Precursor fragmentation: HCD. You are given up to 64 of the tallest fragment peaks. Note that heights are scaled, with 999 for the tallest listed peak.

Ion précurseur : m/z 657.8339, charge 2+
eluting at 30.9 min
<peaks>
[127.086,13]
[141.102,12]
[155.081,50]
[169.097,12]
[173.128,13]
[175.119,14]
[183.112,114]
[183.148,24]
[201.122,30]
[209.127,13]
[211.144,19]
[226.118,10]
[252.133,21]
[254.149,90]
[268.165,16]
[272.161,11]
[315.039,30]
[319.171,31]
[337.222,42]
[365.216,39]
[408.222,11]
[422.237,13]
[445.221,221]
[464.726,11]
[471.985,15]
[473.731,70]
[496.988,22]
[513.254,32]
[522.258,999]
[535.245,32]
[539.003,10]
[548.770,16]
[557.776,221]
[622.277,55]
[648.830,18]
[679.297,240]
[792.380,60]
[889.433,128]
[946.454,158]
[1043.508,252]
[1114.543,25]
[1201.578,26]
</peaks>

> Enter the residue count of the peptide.
Length: 14 residues.

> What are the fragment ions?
{"int. PG-CO": 127.086, "int. AP-CO": 141.102, "int. PG": 155.081, "int. AP": 169.097, "a2": 173.128, "y1": 175.119, "b2-H2O": 183.112, "int. PL-CO": 183.148, "b2": 201.122, "int. PL": 211.144, "int. APG": 226.118, "int. PGP": 252.133, "b3-H2O": 254.149, "int. GPL": 268.165, "b3": 272.161, "y3": 319.171, "int. PGPL": 365.216, "b5-H2O": 408.222, "int. PGPLG": 422.237, "y9 2+": 445.221, "y10-H2O 2+": 464.726, "y10 2+": 473.731, "y11-H2O 2+": 513.254, "y11 2+": 522.258, "y5": 535.245, "y12-H2O 2+": 548.770, "y12 2+": 557.776, "y6": 622.277, "p-H2O 2+": 648.830, "y7": 679.297, "y8": 792.380, "y9": 889.433, "y10": 946.454, "y11": 1043.508, "y12": 1114.543, "y13": 1201.578}

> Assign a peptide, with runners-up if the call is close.
ISAPGPLGSSEGSR 0.99

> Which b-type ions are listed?
b2 and b3.